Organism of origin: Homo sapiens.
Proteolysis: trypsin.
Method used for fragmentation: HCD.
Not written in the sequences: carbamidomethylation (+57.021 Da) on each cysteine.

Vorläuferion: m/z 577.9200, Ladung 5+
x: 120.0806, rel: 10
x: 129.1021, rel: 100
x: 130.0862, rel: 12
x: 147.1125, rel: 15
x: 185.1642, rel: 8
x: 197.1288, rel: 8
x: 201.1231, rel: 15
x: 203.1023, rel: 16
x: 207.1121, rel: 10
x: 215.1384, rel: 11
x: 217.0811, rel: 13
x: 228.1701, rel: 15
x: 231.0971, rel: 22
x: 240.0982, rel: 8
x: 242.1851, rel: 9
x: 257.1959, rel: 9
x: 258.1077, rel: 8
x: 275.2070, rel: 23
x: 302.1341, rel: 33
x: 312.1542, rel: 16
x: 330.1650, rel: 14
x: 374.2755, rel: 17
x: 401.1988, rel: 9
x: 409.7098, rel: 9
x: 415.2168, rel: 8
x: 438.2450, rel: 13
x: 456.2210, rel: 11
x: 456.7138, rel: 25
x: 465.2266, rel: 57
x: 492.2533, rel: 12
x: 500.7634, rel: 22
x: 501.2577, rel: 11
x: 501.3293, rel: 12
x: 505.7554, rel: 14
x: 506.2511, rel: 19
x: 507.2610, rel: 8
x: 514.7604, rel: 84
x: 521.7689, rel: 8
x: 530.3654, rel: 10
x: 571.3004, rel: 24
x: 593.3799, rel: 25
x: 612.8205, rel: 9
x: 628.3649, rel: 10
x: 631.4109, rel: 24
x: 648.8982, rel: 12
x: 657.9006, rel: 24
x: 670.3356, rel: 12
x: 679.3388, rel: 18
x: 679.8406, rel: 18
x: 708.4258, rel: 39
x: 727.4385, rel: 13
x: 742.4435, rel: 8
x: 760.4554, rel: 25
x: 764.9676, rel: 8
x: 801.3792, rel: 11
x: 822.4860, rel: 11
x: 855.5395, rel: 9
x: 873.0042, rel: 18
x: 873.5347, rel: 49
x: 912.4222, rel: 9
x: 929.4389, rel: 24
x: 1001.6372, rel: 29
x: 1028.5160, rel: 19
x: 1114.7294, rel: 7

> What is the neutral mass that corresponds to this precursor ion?
Subtract 1.00728 from the m/z and multiply the result by 5: 2884.564 Da.

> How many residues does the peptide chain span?
Its length is 26 residues.

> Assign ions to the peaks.
y1 = 147.1125, y2 = 275.2070, y3 = 374.2755, y5 = 530.3654, y6 = 631.4109, y7 = 760.4554, y8 = 873.5347, y9 = 1001.6372, y11^2+ = 593.3799, y12^2+ = 657.9006, y13^2+ = 708.4258, y14^2+ = 764.9676, y15^2+ = 822.4860, y16^2+ = 873.0042, b4 = 438.2450, b7 = 801.3792, b7^2+ = 401.1988, b8 = 929.4389, b8^2+ = 465.2266, b9 = 1028.5160, b9^2+ = 514.7604, b10^2+ = 571.3004, b12^2+ = 679.3388, y1-18 = 129.1021, y1-17 = 130.0862, y2-18 = 257.1959, y7-18 = 742.4435, y12-18^2+ = 648.8982, b5-18 = 507.2610, b8-17 = 912.4222, b8-18^2+ = 456.2210, b8-17^2+ = 456.7138, b9-18^2+ = 505.7554, b9-17^2+ = 506.2511, b11-18^2+ = 612.8205, b12-18^2+ = 670.3356, int. LT-18 = 197.1288, int. TE-28 = 203.1023, int. LT = 215.1384, int. TD = 217.0811, int. VK = 228.1701, int. TE = 231.0971, int. EQ-18 = 240.0982, int. IK = 242.1851, int. EQ = 258.1077, int. TEA = 302.1341, int. LTD-18 = 312.1542, int. LTD = 330.1650, int. ITEA = 415.2168, imm(F) = 120.0806, b12^2+ isotope = 679.8406

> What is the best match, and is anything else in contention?
1) KTAHSFEQVLTDITEAIKLETGVVKK: high, 90%

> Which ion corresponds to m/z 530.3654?
m/z 530.3654 is identified as y5, representing the last 5 residues (GVVKK), charge 1+.

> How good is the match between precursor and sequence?
The calculated m/z equals 577.9255; accordingly, the error equals -9.5 ppm.

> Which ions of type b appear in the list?
b4, b7, b8, b9, b10 and b12.

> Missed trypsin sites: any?
3 found, after K1, K18 and K25.